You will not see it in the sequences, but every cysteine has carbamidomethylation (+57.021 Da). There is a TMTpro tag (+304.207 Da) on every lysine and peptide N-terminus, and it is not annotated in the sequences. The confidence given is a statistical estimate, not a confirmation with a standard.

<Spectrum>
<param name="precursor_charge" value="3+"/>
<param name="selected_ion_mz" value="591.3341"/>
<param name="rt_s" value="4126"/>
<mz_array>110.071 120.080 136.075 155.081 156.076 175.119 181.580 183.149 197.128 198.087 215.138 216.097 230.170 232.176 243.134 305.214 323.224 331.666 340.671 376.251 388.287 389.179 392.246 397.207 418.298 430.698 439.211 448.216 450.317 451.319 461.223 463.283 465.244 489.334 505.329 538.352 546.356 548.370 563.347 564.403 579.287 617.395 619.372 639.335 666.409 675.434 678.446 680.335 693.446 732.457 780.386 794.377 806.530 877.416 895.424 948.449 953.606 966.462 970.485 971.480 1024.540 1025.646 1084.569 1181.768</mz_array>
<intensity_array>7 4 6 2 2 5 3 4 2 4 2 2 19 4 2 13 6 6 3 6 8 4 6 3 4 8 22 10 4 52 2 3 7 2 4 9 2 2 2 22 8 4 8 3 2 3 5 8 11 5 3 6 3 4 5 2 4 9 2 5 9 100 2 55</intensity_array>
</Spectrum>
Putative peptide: CNTNTAIELK
Match probability: 0.99
Alternatives: none in contention
Modifications: only the fixed ones
Calculated mass: 1770.9795 Da
Explained intensity: 28%
Bonds covered: 9 of 9
Protein match: Histone acetyltransferase type B catalytic subunit (Hat1, Q8BY71)
Location: 24-33
Taxon: Mus musculus
Residues whose order the peaks leave open: none
Peak identities: 451.32 y1, 564.40 y2, 693.45 y3, 806.53 y4, 465.24 b1, 579.29 b2, 680.34 b3, 794.38 b4, 895.42 b5, 966.46 b6, 675.43 y3-H2O, 877.42 b5-H2O, 948.45 b6-H2O, 305.21 cleaved tag

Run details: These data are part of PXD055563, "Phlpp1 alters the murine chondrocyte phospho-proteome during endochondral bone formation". The sample was prepared from Mus musculus. The sample: material: chondrocytes; extract: total protein (unenriched); fraction: 04. Protein cleavage by trypsin. These spectra were measured on Orbitrap Fusion Lumos.